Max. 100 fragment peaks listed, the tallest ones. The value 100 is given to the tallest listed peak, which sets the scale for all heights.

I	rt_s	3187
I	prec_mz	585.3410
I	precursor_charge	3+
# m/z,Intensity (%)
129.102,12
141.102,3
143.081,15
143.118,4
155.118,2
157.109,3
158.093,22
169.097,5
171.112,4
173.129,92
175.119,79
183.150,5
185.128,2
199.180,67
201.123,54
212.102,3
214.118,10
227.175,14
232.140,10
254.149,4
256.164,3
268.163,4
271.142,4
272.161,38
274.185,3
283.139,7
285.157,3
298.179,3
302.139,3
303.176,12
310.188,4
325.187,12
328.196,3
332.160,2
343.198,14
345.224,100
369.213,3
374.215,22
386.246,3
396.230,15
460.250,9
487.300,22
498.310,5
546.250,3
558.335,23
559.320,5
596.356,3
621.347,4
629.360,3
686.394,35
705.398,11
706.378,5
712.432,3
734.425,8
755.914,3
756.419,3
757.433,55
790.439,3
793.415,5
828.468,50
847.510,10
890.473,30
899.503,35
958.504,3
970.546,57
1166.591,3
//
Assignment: LIDRPLRPSFVDGLR
Est. probability: 0.99
Theoretical neutral mass: 1752.9999 Da | Mass error: +0.7 ppm | Intensity explained: 36% | Order taken from the database: D3-R4, L6-R7, G13-L14
Assigned peaks: y1 = 175.12; y3 = 345.22; y4 = 460.25; y5 = 559.32; y6 = 706.38; y7 = 793.42; y8 = 890.47; b2 = 227.18; b4 = 498.31; b5++ = 298.18; b12++ = 705.40; b14++ = 790.44; y1-H2O = 157.11; y1-NH3 = 158.09; y3-NH3 = 328.20; y13-NH3++ = 755.91; b7-NH3 = 847.51; a2 = 199.18; PSF internal = 332.16; y13-NH3++ isotope = 756.42
Probable co-eluting peptide: SIAAAAQAIAAGR (2+, m/z 585.83): b2 = 201.12; y2 = 232.14; b3 = 272.16; y3 = 303.18; b4 = 343.20; y4 = 374.22; y5 = 487.30; y6 = 558.34; y7 = 686.39; y8 = 757.43; y9 = 828.47; y10 = 899.50; y11 = 970.55

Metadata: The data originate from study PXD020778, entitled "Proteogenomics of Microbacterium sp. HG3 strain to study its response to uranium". The sample was taken from Microbacterium sp. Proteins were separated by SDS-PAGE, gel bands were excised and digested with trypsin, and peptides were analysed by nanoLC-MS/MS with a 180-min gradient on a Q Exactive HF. Recorded for this sample: strain: HG3. The peptides come from proteins digested with trypsin. The measurements were made on Q Exactive HF.